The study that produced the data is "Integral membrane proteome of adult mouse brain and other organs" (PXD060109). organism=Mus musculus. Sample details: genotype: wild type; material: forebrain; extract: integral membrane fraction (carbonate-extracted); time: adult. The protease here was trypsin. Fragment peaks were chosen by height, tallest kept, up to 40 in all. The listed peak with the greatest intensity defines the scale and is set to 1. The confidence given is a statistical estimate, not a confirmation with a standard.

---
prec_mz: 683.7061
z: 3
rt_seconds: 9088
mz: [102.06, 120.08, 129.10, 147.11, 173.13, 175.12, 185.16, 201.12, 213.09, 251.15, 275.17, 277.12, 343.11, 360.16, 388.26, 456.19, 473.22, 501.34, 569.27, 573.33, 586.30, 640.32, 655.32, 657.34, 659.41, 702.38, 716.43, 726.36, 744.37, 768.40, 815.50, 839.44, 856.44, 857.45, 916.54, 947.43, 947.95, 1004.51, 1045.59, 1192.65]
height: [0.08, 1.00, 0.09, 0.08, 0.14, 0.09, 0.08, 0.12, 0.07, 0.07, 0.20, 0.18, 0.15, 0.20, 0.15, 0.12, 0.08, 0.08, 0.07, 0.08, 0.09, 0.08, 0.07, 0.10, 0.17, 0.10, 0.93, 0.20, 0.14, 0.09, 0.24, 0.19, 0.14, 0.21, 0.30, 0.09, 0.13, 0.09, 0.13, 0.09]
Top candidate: QAC[Carbamidomethyl]ILASIFETVGSALLGAK
Confidence: firm, 99%
Also possible: none
Modifications: carbamidomethylation on C3
Molecular formula: C91H153N23O28S
Calculated monoisotopic mass: 2048.0976 Da
Error: -0.6 ppm
Share of listed intensity explained: 80%
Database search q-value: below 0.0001
Source protein: Sodium-dependent phosphate transporter 1 (Slc20a1, Q61609)
Position in protein: 65-84
Species: Mus musculus
Precursor neutral mass: 2048.096 Da
Interpreted peaks: 120.08 imm. F, 716.43 y8+, 916.54 y10+, 815.50 y9+, 857.45 b8+, 726.36 b7-H2O+, 275.17 y3+, 839.44 b8-H2O+, 277.12 int(FE), 659.41 y7+, 343.11 b3-NH3+, 388.26 y4+, 744.37 b7+, 1045.59 y11+, 201.12 y2-NH3+, 456.19 b4-NH3+, 657.34 b6+, 129.10 y1-H2O+, 586.30 b5+, 1004.51 b9+, 1192.65 y12+, 102.06 imm. E, 640.32 b6-NH3+, 473.22 b4+, 501.34 y5+, 147.11 y1+, 569.27 b5-NH3+